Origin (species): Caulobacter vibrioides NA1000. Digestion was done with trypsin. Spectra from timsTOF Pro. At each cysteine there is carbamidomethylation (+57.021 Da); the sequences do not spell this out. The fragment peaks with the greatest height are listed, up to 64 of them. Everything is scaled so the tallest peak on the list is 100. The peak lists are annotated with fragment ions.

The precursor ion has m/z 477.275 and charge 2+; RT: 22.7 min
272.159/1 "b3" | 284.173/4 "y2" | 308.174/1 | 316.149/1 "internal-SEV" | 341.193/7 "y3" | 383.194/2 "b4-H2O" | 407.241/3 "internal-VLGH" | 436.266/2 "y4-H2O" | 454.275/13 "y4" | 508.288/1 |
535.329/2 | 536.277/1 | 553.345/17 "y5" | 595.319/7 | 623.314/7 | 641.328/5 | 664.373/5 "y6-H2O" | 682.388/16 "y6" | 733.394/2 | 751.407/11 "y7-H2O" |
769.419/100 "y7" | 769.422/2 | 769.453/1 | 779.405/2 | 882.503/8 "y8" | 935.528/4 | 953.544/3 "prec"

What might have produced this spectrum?
ALSEVLGHK - firm

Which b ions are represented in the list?
b3.

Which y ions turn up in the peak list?
y2, y3, y4, y5, y6, y7 and y8.

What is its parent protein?
NADH-quinone oxidoreductase (nuoG, A0A0H3C8S6), residues 592 to 600.

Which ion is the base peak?
The m/z 769.419 peak is y7, meaning the last 7 residues (SEVLGHK), charge 1+.